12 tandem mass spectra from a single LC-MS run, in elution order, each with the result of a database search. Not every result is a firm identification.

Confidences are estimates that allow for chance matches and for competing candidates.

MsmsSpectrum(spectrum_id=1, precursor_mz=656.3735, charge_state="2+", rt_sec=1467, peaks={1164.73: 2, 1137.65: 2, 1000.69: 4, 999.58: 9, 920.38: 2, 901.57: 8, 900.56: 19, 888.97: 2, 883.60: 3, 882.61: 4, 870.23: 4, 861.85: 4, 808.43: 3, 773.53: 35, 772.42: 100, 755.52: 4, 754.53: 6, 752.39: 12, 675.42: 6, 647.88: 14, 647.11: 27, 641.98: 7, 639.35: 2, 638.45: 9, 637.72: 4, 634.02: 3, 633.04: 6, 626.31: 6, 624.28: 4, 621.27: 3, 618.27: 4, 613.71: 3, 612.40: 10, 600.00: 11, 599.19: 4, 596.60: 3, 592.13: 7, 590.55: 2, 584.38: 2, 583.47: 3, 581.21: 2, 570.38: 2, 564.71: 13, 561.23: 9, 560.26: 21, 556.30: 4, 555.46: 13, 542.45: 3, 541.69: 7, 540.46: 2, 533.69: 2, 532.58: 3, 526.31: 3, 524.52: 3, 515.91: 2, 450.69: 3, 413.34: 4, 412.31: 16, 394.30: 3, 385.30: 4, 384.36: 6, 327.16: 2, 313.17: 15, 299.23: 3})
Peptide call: IAQVKPN(deam)NTGIR [0.98]
Residues whose order the peaks leave open: N8-I11
Fragment assignments: 772.42 is y7, 773.53 is y7 M+1, 560.26 is y5, 900.56 is y8, 412.31 is b4, 313.17 is b3, 555.46 is y10-H2O^2+, 564.71 is y10^2+, 752.39 is b7, 600.00 is y11^2+, 999.58 is y9, 561.23 is y5 M+1, 901.57 is y8 M+1, 675.42 is y6, 384.36 is a4, 1000.69 is y9 M+1, 413.34 is b4 M+1, 394.30 is b4-H2O, 1137.65 is b11, 540.46 is b5

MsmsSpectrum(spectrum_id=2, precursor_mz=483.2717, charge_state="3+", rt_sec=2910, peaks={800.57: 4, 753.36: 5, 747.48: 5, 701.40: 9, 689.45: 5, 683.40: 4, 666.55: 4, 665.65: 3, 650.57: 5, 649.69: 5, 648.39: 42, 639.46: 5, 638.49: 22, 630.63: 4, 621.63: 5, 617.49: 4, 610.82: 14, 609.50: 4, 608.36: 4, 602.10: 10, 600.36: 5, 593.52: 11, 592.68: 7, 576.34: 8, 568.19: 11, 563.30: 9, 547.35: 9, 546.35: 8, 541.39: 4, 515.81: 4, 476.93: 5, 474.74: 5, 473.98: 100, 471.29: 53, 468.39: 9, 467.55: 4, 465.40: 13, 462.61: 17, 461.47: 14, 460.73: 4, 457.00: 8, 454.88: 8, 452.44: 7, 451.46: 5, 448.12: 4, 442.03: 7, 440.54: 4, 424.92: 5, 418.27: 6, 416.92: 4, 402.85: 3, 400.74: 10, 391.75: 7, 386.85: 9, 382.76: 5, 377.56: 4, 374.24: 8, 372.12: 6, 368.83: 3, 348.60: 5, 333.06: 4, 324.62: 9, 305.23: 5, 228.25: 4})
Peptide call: VKVN(deam)GTTVTELGTK [0.95]
Residues whose order the peaks leave open: V1-K2, V3-T6, G12-K14
Fragment assignments: 471.29 is a5, 648.39 is y6, 610.82 is y12^2+, 400.74 is b8^2+, 547.35 is y5, 324.62 is y6^2+, 701.40 is b7, 563.30 is b11-H2O^2+, 374.24 is y7^2+, 418.27 is y4, 747.48 is y7, 305.23 is y3, 600.36 is b6, 800.57 is b8, 228.25 is b2

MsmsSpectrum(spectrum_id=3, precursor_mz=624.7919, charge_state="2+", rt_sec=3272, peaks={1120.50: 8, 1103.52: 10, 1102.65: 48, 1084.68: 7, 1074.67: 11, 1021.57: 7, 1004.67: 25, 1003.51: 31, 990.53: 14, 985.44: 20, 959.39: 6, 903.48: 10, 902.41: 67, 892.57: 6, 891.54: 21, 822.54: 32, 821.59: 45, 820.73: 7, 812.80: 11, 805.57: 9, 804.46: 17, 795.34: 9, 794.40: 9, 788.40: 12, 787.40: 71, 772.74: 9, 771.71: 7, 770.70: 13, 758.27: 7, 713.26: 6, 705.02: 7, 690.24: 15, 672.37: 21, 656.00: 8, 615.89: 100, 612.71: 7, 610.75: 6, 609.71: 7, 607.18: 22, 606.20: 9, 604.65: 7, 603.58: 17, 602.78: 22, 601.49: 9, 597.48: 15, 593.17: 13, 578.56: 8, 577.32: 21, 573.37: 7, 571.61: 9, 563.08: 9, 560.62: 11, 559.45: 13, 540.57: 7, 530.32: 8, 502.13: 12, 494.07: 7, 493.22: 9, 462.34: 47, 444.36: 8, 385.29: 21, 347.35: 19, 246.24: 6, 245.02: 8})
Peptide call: M(ox)D(-h2o)LSNIDDTVK [0.90]
Residues whose order the peaks leave open: M1-D2, N5-I6
Fragment assignments: 615.89 is prec-H2O^2+, 787.40 is b7, 902.41 is b8, 1102.65 is b10, 462.34 is y4, 1003.51 is b9, 577.32 is y5, 891.54 is y8, 672.37 is b6, 985.44 is b9-H2O, 347.35 is y3, 804.46 is y7, 788.40 is b7 M+1, 903.48 is b8 M+1, 1103.52 is b10 M+1, 805.57 is y7 M+1, 245.02 is b2, 444.36 is y4-H2O, 892.57 is y8 M+1, 246.24 is y2

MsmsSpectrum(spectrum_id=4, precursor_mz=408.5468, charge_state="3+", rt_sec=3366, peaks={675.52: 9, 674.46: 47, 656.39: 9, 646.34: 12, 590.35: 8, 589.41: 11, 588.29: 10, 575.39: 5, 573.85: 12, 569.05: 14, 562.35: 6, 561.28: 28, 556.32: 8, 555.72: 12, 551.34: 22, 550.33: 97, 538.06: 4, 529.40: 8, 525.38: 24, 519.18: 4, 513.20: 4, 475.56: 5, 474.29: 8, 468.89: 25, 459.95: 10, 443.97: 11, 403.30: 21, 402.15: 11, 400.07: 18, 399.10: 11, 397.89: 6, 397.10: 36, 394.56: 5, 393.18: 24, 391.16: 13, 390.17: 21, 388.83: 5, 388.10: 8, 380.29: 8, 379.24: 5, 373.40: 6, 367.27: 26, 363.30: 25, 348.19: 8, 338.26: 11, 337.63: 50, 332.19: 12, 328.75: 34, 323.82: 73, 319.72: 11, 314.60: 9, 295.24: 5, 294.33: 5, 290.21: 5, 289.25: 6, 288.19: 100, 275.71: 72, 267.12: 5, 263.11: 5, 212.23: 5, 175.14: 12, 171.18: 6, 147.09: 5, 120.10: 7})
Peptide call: SSKEELFN(deam)LR [0.99]
Residues whose order the peaks leave open: S2-E4, L9-R10
Fragment assignments: 288.19 is y2, 550.33 is y4, 275.71 is y4^2+, 337.63 is b6^2+, 674.46 is b6, 397.10 is y6^2+, 328.75 is b6-H2O^2+, 561.28 is b5, 468.89 is b8^2+, 525.38 is y8^2+ or b9^2+, 551.34 is y4 M+1, 403.30 is y3, 569.05 is y9^2+, 646.34 is y5-NH3 or a6, 175.14 is y1 or b2, 332.19 is y5^2+, 675.52 is b6 M+1, 656.39 is b6-H2O, 120.10 is immonium F, 562.35 is b5 M+1, 147.09 is a2

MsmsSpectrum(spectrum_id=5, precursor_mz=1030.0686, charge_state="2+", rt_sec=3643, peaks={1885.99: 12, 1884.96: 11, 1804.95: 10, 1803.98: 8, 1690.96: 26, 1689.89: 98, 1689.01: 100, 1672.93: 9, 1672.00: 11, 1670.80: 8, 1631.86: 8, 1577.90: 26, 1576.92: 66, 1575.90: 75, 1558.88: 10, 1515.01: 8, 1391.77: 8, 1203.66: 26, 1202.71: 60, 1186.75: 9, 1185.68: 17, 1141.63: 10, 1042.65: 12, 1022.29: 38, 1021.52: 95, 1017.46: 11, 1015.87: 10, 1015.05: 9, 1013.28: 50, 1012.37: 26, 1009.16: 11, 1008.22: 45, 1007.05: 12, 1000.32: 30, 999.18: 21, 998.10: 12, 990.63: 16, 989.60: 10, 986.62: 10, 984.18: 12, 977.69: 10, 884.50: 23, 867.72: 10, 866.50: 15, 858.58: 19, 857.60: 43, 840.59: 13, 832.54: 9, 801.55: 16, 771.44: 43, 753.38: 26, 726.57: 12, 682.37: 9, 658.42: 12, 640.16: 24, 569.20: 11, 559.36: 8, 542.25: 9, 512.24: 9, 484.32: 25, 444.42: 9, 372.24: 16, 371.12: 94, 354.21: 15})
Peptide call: RVDIPSYSVK(cam)PGQTISVR [0.40]
Fragment assignments: 1689.01 is y15, 1689.89 is y15 M+1, 1021.52 is prec-H2O^2+, 371.12 is b3, 1575.90 is y14, 1576.92 is y14 M+1, 1202.71 is b10, 857.60 is y8, 1203.66 is b10 M+1, 484.32 is b4, 858.58 is y8 M+1, 1185.68 is b10-NH3, 372.24 is b3 M+1, 354.21 is b3-NH3, 840.59 is y8-NH3, 1042.65 is y9, 1017.46 is b9, 1672.00 is y15-NH3, 989.60 is a9, 1141.63 is y10, 1558.88 is y14-NH3, 1804.95 is y16 M+1, 1672.93 is y15-NH3 M+1, 1186.75 is b10-NH3 M+1, 1391.77 is y12, 1803.98 is y16

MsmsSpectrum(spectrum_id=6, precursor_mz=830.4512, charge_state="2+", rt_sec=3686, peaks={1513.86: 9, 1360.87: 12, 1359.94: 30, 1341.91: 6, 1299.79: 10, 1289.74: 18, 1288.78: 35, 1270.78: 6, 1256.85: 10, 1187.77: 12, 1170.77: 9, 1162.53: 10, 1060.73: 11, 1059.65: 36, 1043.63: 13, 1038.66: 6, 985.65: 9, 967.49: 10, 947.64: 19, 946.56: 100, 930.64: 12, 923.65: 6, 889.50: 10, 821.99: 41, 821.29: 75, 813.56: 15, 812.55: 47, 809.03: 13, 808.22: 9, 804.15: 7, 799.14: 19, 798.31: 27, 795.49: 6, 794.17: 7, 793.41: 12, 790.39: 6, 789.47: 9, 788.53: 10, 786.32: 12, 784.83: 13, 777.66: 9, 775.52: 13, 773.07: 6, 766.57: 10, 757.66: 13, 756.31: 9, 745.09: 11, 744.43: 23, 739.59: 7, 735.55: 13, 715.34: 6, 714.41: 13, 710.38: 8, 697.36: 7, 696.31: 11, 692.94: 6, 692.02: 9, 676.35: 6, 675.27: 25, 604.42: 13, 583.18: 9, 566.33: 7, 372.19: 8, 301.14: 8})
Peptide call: (cam)-DKATQLGTIANETIK [0.65]
Fragment assignments: 946.56 is y9, 821.29 is prec-H2O^2+, 1059.65 is y10, 1288.78 is y12, 1359.94 is y13, 675.27 is y6, 744.43 is y14^2+, 947.64 is y9 M+1, 1289.74 is y12 M+1, 714.41 is b6, 604.42 is y5, 757.66 is b14^2+, 1360.87 is y13 M+1, 1187.77 is y11, 696.31 is b6-H2O, 1060.73 is y10 M+1, 889.50 is y8, 967.49 is b9-H2O, 1299.79 is b12, 788.53 is y7, 985.65 is b9, 1513.86 is b14, 1170.77 is b11 or y11-NH3, 372.19 is b3, 301.14 is b2, 676.35 is y6 M+1, 1270.78 is y12-H2O, 1341.91 is y13-H2O, 715.34 is b6 M+1, 1038.66 is b10-H2O

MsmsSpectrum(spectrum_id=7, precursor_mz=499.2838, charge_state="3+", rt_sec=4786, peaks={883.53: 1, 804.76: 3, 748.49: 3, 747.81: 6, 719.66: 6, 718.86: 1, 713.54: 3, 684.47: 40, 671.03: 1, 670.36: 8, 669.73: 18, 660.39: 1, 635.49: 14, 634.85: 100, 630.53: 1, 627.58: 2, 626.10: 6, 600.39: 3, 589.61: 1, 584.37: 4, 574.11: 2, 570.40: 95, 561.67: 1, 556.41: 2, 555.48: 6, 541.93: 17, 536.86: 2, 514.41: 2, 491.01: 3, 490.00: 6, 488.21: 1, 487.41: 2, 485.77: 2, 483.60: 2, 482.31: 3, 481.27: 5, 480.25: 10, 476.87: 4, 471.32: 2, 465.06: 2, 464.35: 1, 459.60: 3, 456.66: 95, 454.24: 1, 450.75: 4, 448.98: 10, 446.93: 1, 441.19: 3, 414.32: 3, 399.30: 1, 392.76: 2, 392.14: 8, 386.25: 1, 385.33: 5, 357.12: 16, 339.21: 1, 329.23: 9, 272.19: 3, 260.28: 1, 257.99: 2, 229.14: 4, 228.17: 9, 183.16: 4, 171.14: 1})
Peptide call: GAVEGWIAVVK(cam)PGR [0.70]
Fragment assignments: 634.85 is y11^2+, 456.66 is y12^3+, 570.40 is y10^2+, 684.47 is y12^2+, 541.93 is y9^2+, 357.12 is b4 or b7^2+, 448.98 is y8^2+, 329.23 is y3, 228.17 is b3, 584.37 is b11^2+, 414.32 is b5, 600.39 is b6, 713.54 is b7, 514.41 is y4

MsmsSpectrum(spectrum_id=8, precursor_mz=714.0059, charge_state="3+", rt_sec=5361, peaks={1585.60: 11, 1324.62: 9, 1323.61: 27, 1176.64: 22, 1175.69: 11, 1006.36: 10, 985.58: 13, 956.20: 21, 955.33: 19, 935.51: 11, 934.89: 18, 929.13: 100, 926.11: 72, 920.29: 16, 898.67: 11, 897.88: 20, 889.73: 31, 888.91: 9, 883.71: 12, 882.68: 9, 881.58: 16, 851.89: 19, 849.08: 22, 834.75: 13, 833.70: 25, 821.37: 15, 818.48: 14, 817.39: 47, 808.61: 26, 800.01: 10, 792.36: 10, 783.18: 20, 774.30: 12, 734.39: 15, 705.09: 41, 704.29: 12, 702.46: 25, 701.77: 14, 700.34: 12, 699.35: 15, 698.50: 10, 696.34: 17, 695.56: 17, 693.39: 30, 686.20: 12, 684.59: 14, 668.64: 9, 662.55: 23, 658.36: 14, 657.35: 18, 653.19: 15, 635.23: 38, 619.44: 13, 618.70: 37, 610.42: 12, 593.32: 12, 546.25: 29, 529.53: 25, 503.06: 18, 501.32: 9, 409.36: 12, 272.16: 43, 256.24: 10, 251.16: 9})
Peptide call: (cam)-LIC(cam)DVYKTDGTPFEGDPR [0.40]
Fragment assignments: 929.13 is y16^2+, 926.11 is b16-H2O^2+, 817.39 is y7, 272.16 is y2, 1323.61 is b11, 662.55 is b11^2+, 849.08 is y15^2+ or b14^2+, 934.89 is b16^2+, 821.37 is b6, 818.48 is y7 M+1, 985.58 is y17^2+, 409.36 is y7^2+, 256.24 is a2, 1324.62 is b11 M+1

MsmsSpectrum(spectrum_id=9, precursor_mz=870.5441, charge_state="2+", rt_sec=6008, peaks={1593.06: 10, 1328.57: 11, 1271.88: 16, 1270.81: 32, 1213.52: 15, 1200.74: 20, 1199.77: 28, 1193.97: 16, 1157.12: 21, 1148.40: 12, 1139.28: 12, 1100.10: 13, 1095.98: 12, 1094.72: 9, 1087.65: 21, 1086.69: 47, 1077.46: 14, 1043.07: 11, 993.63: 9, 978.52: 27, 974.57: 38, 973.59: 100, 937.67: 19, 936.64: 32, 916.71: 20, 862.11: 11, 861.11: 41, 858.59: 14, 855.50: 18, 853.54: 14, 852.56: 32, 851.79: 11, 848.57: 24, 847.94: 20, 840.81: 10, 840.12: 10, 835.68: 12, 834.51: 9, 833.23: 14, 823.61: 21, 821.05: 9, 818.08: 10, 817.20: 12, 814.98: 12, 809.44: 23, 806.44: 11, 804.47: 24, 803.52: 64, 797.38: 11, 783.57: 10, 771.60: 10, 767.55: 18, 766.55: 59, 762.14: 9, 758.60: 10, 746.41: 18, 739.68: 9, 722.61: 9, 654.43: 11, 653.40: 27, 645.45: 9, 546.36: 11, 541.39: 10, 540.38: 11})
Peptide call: KLNIALLGLGTVGSGVVK isolated at M+1 [0.99]
Residues whose order the peaks leave open: K1-I4, G13-V17
Fragment assignments: 973.59 is y11, 803.52 is y9, 766.55 is b7, 1086.69 is y12, 861.11 is prec-H2O^2+, 974.57 is y11 M+1, 936.64 is b9, 1270.81 is y14, 1199.77 is y13, 653.40 is b6, 804.47 is y9 M+1, 1087.65 is y12 M+1, 823.61 is b8, 916.71 is y10, 1200.74 is y13 M+1, 937.67 is b9 M+1, 746.41 is y8, 767.55 is b7 M+1, 1271.88 is y14 M+1, 546.36 is y6, 540.38 is b5, 654.43 is b6 M+1, 1593.06 is b17, 993.63 is b10, 1094.72 is b11, 645.45 is y7

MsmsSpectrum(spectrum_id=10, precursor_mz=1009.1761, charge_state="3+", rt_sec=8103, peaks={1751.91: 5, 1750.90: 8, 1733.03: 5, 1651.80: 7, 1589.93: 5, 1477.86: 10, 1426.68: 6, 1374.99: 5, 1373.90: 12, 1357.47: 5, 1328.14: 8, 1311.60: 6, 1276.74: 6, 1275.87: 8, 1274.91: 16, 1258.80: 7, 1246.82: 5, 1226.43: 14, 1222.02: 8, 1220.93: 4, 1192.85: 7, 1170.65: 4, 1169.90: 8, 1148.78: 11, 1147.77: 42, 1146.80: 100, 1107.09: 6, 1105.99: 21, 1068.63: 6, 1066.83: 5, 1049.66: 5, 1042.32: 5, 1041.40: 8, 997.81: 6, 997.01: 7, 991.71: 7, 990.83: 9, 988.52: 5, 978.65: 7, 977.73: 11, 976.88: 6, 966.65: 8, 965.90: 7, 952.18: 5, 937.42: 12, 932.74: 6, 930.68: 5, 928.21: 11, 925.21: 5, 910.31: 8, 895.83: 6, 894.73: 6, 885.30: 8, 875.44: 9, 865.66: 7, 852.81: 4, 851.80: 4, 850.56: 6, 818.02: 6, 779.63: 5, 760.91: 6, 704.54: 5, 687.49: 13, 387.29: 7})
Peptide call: ELESDLKEGC(cam)DMMIVKPALSYLDIVR isolated at M+1 [0.99]
Residues whose order the peaks leave open: E1-L2, S4-D5, G9-C10, M13-I14, A18-L19, S20-D23, I24-R26
Fragment assignments: 1146.80 is y10, 1147.77 is y10 M+1, 1105.99 is y19^2+, 1274.91 is y11, 1226.43 is y21^2+, 687.49 is b6, 1373.90 is y12, 928.21 is y24^3+, 875.44 is y15^2+, 1169.90 is y20^2+, 1041.40 is y18^2+, 1275.87 is y11 M+1, 885.30 is y23^3+, 1750.90 is b15, 1651.80 is b14, 865.66 is y7, 387.29 is y3, 932.74 is y16^2+, 760.91 is b13-H2O^2+, 988.52 is b17^2+, 1751.91 is b15 M+1, 1374.99 is y12 M+1, 1049.66 is y9, 704.54 is b12^2+

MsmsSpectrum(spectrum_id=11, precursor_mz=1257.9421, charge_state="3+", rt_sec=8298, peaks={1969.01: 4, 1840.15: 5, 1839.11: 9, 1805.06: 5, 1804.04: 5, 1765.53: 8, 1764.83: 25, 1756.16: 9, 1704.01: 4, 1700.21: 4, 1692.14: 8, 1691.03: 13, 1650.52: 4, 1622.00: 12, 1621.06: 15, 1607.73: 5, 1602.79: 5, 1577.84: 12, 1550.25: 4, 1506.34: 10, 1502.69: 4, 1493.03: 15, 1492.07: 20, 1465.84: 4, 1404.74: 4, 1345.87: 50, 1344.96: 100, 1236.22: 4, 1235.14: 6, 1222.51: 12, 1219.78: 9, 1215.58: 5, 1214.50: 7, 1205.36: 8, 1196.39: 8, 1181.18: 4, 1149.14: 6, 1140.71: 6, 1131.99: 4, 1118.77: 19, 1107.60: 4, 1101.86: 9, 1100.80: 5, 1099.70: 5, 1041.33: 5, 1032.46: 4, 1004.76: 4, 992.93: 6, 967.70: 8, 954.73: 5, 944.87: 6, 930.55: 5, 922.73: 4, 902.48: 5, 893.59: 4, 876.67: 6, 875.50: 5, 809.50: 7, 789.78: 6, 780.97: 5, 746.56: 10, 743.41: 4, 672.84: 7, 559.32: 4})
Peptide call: DTGTGDTLC(cam)GEKN(deam)DIILESMEFPEPVIHLSVEPK [0.35] / DTGTGDTLC(cam)GEKNDIILESMEFPEPVIHLSVEPK isolated at M+1 [0.10]
Fragment assignments (best match): 1344.96 is y12, 1345.87 is y12 M+1, 1764.83 is b32^2+, 1492.07 is y13, 1118.77 is y10, 1621.06 is y14, 1493.03 is y13 M+1, 1622.00 is y14 M+1, 1506.34 is y26^2+, 746.56 is y13^2+, 1219.78 is y33^3+, 1839.11 is y16, 1101.86 is y10-NH3, 1756.16 is b32-H2O^2+, 967.70 is b18^2+, 809.50 is y7, 876.67 is y15^2+, 1840.15 is y16 M+1, 1100.80 is y10-H2O, 1607.73 is b29^2+, 1041.33 is y18^2+, 922.73 is y8, 1465.84 is b14, 559.32 is y5, 743.41 is b8-H2O, 893.59 is a9, 1107.60 is b11

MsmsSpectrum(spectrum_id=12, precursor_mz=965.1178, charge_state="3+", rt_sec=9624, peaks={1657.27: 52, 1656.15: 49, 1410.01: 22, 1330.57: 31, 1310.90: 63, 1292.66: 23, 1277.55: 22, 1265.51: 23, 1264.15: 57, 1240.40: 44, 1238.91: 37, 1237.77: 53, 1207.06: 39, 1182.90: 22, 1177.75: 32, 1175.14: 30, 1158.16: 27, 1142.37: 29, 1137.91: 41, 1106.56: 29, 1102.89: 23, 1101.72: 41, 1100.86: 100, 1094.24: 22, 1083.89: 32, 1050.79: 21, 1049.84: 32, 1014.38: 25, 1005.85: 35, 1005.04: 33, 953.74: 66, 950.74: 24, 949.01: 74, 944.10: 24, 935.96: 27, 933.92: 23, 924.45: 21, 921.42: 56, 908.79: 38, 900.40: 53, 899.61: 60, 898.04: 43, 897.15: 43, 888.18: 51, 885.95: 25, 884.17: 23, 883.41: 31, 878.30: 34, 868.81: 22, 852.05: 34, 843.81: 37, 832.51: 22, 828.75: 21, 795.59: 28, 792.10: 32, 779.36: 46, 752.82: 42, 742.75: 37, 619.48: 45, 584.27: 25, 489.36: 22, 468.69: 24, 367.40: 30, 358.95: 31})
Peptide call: none found

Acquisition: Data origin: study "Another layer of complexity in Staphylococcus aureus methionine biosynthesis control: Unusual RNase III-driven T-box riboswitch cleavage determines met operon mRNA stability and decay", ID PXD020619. The sample originates from Staphylococcus aureus subsp. aureus str. Newman. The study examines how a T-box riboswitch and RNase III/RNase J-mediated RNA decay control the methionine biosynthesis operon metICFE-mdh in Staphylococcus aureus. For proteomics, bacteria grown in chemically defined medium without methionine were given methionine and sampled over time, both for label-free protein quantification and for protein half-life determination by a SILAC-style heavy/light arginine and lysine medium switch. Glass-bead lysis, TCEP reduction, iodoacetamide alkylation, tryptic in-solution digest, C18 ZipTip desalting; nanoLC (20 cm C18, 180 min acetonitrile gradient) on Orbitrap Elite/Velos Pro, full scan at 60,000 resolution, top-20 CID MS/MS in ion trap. Digestion enzyme: trypsin. Precursors were fragmented using CID. Fragment tolerance: 0.5 m/z.